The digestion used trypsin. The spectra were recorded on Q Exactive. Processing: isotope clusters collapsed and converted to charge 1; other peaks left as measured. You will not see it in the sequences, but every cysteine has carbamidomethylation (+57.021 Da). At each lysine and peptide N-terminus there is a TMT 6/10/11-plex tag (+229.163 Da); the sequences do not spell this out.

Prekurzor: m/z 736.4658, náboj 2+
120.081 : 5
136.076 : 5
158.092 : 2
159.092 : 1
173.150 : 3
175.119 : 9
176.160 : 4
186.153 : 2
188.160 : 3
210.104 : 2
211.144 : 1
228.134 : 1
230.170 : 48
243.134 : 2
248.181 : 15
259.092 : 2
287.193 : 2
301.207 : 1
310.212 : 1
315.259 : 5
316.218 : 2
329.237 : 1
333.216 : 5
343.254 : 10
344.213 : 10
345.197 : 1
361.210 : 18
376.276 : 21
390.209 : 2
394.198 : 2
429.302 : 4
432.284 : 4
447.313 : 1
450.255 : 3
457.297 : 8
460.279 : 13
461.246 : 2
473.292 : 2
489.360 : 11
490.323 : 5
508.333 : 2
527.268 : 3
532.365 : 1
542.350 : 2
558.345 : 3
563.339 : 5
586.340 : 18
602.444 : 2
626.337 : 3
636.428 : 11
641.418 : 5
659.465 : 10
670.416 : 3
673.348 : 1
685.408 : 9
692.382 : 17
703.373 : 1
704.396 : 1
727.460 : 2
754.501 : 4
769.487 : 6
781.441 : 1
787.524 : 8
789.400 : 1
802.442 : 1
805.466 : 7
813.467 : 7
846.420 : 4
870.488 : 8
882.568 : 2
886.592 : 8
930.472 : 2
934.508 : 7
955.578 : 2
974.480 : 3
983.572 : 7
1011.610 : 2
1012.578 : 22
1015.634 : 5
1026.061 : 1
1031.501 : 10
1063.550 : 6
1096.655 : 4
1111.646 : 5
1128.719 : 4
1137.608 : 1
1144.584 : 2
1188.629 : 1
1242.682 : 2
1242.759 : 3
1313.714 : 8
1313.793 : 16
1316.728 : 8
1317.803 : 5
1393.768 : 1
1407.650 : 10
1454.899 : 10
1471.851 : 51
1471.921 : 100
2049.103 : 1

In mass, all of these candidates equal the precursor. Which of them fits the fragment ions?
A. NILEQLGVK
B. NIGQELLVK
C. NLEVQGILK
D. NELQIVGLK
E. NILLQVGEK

C
Matching the b and y ions to the spectrum gives 7 for A, 6 for B, 16 for C, 8 for D and 6 for E.

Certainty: 0.99
Labelled peaks: 376.276 (y1 +K); 489.360 (y2 +L); 602.444 (y3 +I); 659.465 (y4 +G); 787.524 (y5 +Q); 886.592 (y6 +V); 1015.634 (y7 +E); 1128.719 (y8 +L); 344.213 (b1 +N); 457.297 (b2 +L); 586.340 (b3 +E); 685.408 (b4 +V); 813.467 (b5 +Q); 870.488 (b6 +G); 983.572 (b7 +I); 1096.655 (b8 +L); 316.218 (a1); 429.302 (a2); 558.345 (a3); 955.578 (a7); 727.460 (p-H2O^2); 1471.921 (p); 230.170 (whole tag)